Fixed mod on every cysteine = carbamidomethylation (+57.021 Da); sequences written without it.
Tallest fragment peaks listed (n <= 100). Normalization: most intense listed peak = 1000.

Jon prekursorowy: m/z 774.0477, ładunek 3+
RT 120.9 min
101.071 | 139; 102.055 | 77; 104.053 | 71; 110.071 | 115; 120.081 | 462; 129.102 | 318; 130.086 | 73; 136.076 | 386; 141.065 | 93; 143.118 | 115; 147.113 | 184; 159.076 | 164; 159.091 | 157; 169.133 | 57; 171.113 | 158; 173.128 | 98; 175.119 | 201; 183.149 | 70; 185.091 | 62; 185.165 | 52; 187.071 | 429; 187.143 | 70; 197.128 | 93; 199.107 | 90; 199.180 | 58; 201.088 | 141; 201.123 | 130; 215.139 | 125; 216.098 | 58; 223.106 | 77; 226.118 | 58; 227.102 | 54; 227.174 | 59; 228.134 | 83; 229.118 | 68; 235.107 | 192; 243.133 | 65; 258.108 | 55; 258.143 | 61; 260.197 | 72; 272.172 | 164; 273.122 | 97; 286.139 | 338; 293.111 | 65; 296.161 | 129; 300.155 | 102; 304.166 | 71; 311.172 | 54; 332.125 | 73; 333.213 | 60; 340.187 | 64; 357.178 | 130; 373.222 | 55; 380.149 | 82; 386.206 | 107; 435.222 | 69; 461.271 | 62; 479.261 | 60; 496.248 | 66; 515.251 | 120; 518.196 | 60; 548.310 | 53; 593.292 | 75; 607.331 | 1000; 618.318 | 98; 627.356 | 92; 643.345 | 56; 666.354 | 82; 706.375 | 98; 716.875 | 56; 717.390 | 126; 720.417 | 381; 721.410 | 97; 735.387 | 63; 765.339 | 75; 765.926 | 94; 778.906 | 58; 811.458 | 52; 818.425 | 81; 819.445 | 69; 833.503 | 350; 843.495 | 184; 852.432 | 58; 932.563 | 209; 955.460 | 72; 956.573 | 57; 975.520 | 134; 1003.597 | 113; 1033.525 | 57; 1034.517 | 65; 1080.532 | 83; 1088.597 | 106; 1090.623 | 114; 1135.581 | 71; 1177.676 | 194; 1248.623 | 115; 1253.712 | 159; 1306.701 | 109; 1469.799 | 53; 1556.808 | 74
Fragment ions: 175.119: y1 +R; 272.172: y2 +P; 373.222: y3 +T; 607.331: y5 +PH; 304.166: y5(2+); 720.417: y6 +L; 833.503: y7 +I; 932.563: y8 +V; 1003.597: y9 +A; 1090.623: y10 +S; 1177.676: y11 +S; 1306.701: y12 +E; 1469.799: y13 +Y; 735.387: y13(2+); 1556.808: y14 +S; 778.906: y14(2+); 852.432: y15(2+) +F; 187.071: b2 +GE; 286.139: b3 +V; 357.178: b4 +A; 159.076: a2; 258.143: a3; 143.118: int VA-CO; 171.113: int VA; 199.107: int TP; 199.180: int IL-CO; 201.088: int AE; 201.123: int EV-CO; 227.174: int IL; 229.118: int EV; 235.107: int FS; 293.111: int YE; 300.155: int EVA; 332.125: int AEM; 102.055: E immonium; 104.053: M immonium; 110.071: H immonium; 120.081: F immonium; 136.076: Y immonium
Hits:
- GEVAEMFSYESSAVILPHTPR, almost certain
Modifications: none
Precursor mass error: +0.3 ppm
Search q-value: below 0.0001
Observed mass: 2319.121 Da
Order not shown by the fragments: G1-E2, E5-M6, P17-H18

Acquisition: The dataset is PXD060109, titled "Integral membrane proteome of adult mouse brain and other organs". The sample under study is from Mus musculus. Experimental condition: genotype: wild type; material: spleen; extract: integral membrane fraction (carbonate-extracted); time: adult. Proteins were subjected to digestion with trypsin.